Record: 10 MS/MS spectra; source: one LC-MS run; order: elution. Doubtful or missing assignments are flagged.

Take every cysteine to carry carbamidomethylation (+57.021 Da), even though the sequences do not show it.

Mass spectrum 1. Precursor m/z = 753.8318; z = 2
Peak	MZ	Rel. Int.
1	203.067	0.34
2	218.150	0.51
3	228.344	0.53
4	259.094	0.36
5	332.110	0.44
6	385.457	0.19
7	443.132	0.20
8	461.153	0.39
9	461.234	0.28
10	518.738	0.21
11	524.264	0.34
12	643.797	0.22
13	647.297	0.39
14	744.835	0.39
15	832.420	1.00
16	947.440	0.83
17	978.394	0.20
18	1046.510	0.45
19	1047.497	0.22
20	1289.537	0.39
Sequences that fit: {"SDEEVDGKADGADAK": "99%"}
Modified residues: none | Chemical formula: C59H95N17O29 | Source protein: Myosin-9 (Myh9, Q8VDD5) | Residues whose order the peaks leave open: S1-D2, G7-K8, A9-D10, G11-D13, A14-K15
Ion assignments: 203.067 = b2; 218.150 = y2; 259.094 = EE internal; 332.110 = b3; 461.153 = b4; 461.234 = y5; 643.797 = y13-H2O^2; 647.297 = y7; 744.835 = prec-H2O^2; 832.420 = y9; 947.440 = y10; 1046.510 = y11; 1289.537 = b13

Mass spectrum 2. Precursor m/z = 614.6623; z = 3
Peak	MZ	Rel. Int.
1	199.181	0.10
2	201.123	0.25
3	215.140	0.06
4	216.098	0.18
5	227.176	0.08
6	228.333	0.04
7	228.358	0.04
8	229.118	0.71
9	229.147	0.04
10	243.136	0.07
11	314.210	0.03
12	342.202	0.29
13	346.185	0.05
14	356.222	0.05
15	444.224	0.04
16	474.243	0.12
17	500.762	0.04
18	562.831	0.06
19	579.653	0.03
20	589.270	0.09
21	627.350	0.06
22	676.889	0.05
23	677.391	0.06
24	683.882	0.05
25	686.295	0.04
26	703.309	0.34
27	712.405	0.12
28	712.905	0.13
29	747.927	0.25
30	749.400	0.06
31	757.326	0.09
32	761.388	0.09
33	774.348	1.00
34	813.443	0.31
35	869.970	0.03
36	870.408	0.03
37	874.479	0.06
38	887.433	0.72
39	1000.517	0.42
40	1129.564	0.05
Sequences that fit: {"SQMAAVEPERTPLQRK via the M+1 peak": "90%"}
Modified residues: none | Chemical formula: C77H133N25O25S | Source protein: Sarcoplasmic/endoplasmic reticulum calcium ATPase 3 (Atp2a3, Q64518) | Residues whose order the peaks leave open: S1-Q2, P8-K16
Ion assignments: 216.098 = b2; 562.831 = y9^2; 627.350 = y10^2; 676.889 = y11^2; 677.391 = y11^2 13C; 712.405 = y12^2; 712.905 = y12^2 13C; 747.927 = y13^2; 813.443 = y14^2

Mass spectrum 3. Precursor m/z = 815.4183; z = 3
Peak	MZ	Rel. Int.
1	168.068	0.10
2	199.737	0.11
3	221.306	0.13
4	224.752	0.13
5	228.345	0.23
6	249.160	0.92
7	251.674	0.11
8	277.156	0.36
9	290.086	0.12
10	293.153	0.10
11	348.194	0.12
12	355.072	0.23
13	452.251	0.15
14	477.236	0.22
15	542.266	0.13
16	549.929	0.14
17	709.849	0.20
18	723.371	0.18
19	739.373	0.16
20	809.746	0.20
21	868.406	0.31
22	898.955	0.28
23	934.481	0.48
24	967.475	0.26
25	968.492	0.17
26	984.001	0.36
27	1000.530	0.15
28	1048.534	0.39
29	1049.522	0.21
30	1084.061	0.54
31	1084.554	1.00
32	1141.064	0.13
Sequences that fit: {"YLAEVASGEKKNSVVEASEAAYK via the M+1 peak": "90%"}
Modified residues: none | Chemical formula: C107H171N27O38 | Source protein: 14-3-3 protein eta (Ywhah, P68510) | Residues whose order the peaks leave open: Y1-L2, S7-K10, K11-V14, A17-E19, A20-K23
Ion assignments: 249.160 = a2; 277.156 = b2; 293.153 = y2-NH3; 348.194 = b3; 452.251 = y4; 477.236 = b4; 739.373 = y7; 868.406 = y8; 898.955 = y17^2; 934.481 = y18^2; 967.475 = y9; 984.001 = y19^2; 1048.534 = b10; 1049.522 = y10-NH3; 1084.061 = y21^2; 1084.554 = y21^2 13C

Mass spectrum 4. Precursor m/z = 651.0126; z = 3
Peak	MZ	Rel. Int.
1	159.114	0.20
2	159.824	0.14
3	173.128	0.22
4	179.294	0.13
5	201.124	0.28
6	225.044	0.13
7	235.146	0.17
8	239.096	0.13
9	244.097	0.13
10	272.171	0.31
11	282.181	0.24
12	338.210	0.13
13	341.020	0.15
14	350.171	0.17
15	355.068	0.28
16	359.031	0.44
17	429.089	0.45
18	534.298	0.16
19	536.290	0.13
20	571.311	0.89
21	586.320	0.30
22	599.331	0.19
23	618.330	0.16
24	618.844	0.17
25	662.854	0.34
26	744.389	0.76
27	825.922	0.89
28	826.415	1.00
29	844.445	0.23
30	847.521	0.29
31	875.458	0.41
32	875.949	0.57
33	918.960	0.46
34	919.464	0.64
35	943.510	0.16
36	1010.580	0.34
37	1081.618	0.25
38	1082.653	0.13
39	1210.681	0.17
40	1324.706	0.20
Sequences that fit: {"ISVYYNEAYGKKYVPR via the M+1 peak": "99%"}
Modified residues: none | Chemical formula: C92H136N22O25 | Source protein: Tubulin beta-1 chain (Tubb1, A2AQ07) | Residues whose order the peaks leave open: G10-K12, Y13-V14, P15-R16
Ion assignments: 173.128 = a2; 201.124 = b2; 272.171 = y2; 282.181 = b3-H2O; 350.171 = SVY internal; 534.298 = y4; 662.854 = y11^2; 744.389 = y12^2; 825.922 = y13^2; 847.521 = y7; 875.458 = y14^2; 918.960 = y15^2; 919.464 = y15^2 13C; 1010.580 = y8; 1081.618 = y9; 1210.681 = y10; 1324.706 = y11

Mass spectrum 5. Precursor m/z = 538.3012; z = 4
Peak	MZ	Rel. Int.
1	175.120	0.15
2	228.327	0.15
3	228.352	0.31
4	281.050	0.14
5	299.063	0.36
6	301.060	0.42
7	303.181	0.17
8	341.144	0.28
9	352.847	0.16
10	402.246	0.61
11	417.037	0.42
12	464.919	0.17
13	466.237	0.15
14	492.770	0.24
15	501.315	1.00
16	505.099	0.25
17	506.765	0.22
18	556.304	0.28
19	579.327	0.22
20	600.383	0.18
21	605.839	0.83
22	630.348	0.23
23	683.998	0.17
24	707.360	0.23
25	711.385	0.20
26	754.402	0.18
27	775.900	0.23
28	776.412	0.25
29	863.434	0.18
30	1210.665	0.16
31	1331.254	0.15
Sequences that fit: {"KGGVASGFK(carb)HVVPNEVVVQR": "25%", "K(carb)GGVASGFKHVVPNEVVVQR": "10%"}
The site of the modification is ambiguous.
Ion assignments (first sequence): 175.120 = y1; 303.181 = y2; 341.144 = PNE internal; 402.246 = y3; 501.315 = y4; 506.765 = b10^2; 556.304 = b11^2; 600.383 = y5; 605.839 = b12^2; 711.385 = b14^2; 775.900 = b15^2; 1210.665 = b12

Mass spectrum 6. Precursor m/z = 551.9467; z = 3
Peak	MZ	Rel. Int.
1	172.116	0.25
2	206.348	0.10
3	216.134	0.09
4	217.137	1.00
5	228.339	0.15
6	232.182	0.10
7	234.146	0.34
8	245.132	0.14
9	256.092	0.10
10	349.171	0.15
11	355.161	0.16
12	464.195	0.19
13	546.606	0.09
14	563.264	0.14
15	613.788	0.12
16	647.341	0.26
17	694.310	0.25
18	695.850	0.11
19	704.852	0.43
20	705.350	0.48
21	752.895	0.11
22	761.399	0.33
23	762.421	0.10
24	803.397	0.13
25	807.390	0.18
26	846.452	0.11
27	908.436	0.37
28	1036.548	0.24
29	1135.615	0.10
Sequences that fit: {"MLDGTVKTIMVDDSK via the M+1 peak": "99%"}
Modified residues: none | Chemical formula: C69H121N17O25S2 | Source protein: Talin-1 (Tln1, P26039) | Residues whose order the peaks leave open: G4-T5, S14-K15
Ion assignments: 216.134 = y2-H2O; 217.137 = a2; 234.146 = y2; 245.132 = b2; 349.171 = y3; 464.195 = y4; 563.264 = y5; 647.341 = y12^2; 694.310 = y6; 695.850 = y13-H2O^2; 704.852 = y13^2; 705.350 = y13^2 13C; 752.895 = y14-NH3^2; 761.399 = y14^2; 807.390 = y7; 846.452 = b8; 908.436 = y8; 1036.548 = y9; 1135.615 = y10

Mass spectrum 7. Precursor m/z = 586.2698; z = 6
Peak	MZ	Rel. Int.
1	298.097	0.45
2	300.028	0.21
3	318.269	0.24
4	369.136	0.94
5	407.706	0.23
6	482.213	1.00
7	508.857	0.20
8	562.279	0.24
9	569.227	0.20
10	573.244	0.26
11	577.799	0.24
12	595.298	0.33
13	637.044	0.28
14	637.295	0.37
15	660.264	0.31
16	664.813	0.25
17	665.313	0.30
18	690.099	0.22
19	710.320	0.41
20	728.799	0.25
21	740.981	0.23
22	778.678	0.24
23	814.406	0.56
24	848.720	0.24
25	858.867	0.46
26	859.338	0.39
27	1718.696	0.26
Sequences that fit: {"CHAIIDEQPLIFKNDPYHPDHFNCANCGK via the M+2 peak": "85%"}
Modified residues: only the fixed ones | Chemical formula: C153H224N44O46S3 | Source protein: LIM and senescent cell antigen-like-containing domain protein 1 (Lims1, Q99JW4) | Residues whose order the peaks leave open: C1-H2, E7-Q8, P9-L10, F12-D15, P16-Y17, P19-K29
Ion assignments: 298.097 = b2; 369.136 = b3; 482.213 = b4; 595.298 = b5; 660.264 = y11^2; 710.320 = b6; 728.799 = y12^2; 740.981 = y18^3; 778.678 = y19^3; 848.720 = y21^3; 858.867 = y14^2

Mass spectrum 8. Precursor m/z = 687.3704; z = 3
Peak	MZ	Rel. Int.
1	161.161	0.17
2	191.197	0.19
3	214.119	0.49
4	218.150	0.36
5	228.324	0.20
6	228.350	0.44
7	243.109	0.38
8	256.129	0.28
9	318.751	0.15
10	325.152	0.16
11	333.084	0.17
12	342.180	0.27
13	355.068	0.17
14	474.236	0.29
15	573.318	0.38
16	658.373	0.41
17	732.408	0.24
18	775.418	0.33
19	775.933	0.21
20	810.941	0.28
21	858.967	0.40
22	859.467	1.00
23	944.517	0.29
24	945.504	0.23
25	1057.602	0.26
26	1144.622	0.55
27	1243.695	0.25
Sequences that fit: {"VNQPASFAVSLNGAKGAIDAK via the M+2 peak": "85%"}
Modified residues: none | Chemical formula: C90H148N26O29 | Source protein: Filamin-A (Flna, Q8BTM8) | Residues whose order the peaks leave open: V1-N2, P4-A8, V9-S10, N12-D19, A20-K21
Ion assignments: 214.119 = b2; 218.150 = y2; 243.109 = NGA internal; 256.129 = PAS internal; 325.152 = b3-NH3; 342.180 = b3; 474.236 = PASFA internal; 858.967 = y18^2; 859.467 = y18^2 13C; 944.517 = y10; 1057.602 = y11; 1243.695 = y13

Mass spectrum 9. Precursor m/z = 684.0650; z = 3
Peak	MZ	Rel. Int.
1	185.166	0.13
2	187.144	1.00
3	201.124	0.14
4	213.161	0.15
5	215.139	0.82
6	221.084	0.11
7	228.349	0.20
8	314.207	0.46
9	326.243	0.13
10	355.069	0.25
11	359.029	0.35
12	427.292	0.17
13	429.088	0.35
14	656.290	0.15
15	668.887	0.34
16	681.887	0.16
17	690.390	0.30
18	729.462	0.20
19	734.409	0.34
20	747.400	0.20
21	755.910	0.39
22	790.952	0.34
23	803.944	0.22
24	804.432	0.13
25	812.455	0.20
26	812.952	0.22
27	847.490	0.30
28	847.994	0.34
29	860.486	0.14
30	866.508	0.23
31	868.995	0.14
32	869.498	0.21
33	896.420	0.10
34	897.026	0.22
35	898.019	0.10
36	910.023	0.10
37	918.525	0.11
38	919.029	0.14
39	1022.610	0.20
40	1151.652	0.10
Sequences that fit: {"TLVLLMGK(carb)EGVHGGLINKK": "85%"}
Modified residues: carbamylation on K8 | Chemical formula: C91H160N26O25S | Source protein: Profilin-1 (Pfn1, P62962) | Residues whose order the peaks leave open: T1-L2, G7-K8, G10-H12, G13-K19
Ion assignments: 185.166 = LV-CO internal; 187.144 = a2; 213.161 = LV internal; 215.139 = b2; 314.207 = b3; 326.243 = LVL internal; 427.292 = b4; 690.390 = y13^2; 729.462 = y7; 747.400 = y14-NH3^2; 755.910 = y14^2; 803.944 = y15-NH3^2; 812.455 = y15^2; 812.952 = y15^2 13C; 860.486 = y16-NH3^2; 868.995 = y16^2; 869.498 = y16^2 13C; 910.023 = y17-NH3^2; 918.525 = y17^2; 919.029 = y17^2 13C; 1022.610 = y10; 1151.652 = y11

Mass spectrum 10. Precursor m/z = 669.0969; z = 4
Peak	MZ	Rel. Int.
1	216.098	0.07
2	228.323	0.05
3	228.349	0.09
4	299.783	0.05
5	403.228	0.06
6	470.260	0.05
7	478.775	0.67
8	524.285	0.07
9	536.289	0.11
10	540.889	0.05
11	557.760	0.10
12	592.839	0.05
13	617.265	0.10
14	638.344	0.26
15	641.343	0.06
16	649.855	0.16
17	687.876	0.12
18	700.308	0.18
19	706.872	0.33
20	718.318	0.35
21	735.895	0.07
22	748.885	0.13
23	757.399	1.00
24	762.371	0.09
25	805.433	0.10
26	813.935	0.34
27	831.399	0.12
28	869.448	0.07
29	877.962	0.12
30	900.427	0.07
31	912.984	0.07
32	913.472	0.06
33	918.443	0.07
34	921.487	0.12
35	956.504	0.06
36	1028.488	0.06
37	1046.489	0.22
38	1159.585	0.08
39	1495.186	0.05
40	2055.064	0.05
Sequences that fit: {"KACADATLSQITNNIDPVGRIQMR via the M+1 peak": "90%"}
Modified residues: only the fixed ones | Chemical formula: C110H190N36O37S2 | Source protein: Guanine nucleotide-binding protein G(I)/G(S)/G(T) subunit beta-1 (Gnb1, P62874) | Residues whose order the peaks leave open: K1-A6, P17-R24
Ion assignments: 216.098 = SQ internal; 470.260 = y8-NH3^2; 478.775 = y8^2; 536.289 = y9^2; 592.839 = y10^2; 617.265 = b6; 641.343 = y11-NH3^2; 649.855 = y11^2; 700.308 = b7-H2O; 706.872 = y12^2; 718.318 = b7; 748.885 = y13-NH3^2; 757.399 = y13^2; 805.433 = y14-NH3^2; 813.935 = y14^2; 831.399 = b8; 869.448 = y15-NH3^2; 877.962 = y15^2; 900.427 = b9-H2O; 912.984 = y16-NH3^2; 918.443 = b9; 921.487 = y16^2; 1028.488 = b10-H2O; 1046.489 = b10; 1159.585 = b11

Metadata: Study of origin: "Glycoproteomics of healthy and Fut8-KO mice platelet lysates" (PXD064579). The sample derives from Mus musculus. The study checks by N-glycoproteomics whether knocking out Fut8, the enzyme that adds core fucose, removes core fucosylation from mouse platelet proteins. Platelet lysates from healthy wild-type mice (n = 3) and Fut8 knockout mice (n = 3) were compared. Sample conditions: material: platelet lysate; extract: HILIC glycopeptide enrichment of tryptic peptides. Proteins were subjected to digestion with trypsin. How were the spectra acquired? On Orbitrap Exploris 480, using HCD.